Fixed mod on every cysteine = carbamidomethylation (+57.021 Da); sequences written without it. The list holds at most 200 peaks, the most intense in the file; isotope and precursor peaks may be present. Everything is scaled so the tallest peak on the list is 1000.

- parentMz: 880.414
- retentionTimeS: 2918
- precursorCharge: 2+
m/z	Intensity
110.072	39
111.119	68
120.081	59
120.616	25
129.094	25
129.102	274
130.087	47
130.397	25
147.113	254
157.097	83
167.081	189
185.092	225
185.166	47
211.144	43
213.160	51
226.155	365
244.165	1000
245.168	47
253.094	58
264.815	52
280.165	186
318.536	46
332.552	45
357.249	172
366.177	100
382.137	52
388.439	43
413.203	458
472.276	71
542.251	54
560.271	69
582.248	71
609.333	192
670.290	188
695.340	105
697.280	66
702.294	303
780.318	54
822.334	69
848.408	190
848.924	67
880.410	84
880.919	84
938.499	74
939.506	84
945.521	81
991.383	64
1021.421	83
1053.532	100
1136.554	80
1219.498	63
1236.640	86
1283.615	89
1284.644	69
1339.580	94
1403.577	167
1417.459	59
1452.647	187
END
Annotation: 147.113 [y1 +K] | 244.165 [y2 +P] | 357.249 [y3 +I] | 472.276 [y4 +D] | 609.333 [y5 +H] | 938.499 [y8 +SLE] | 185.092 [b2 +PS] | 413.203 [b4 +LD] | 560.271 [b5 +F] | 822.334 [b7 +M(+15.99)D] | 1403.577 [b12] | 702.294 [b12++] | 129.102 [y1-H2O] | 130.087 [y1-NH3] | 226.155 [y2-H2O] | 1136.554 [y10-CH4SO] | 167.081 [b2-H2O] | 280.165 [b3-H2O] | 1339.580 [b12-CH4SO] | 157.097 [a2] | 880.410 [prec++] | 211.144 [internal-IP] | 253.094 [internal-HD] | 366.177 [internal-HDI] | 382.137 [internal-EHD] | 110.072 [imm H] | 120.081 [imm F] | 245.168 [y2 iso1] | 880.919 [prec++ iso1] | 939.506 [y8 iso1]
What it could be: {"PSLDFM(+15.99)DSLEHDIPK": 0.99}
Molecular formula: C77H118N18O27S | Matched intensity: 70% | Taxon: Homo sapiens | Precursor neutral mass: 1758.813 Da

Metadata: This one is from Homo sapiens. Fragment ions were generated by HCD.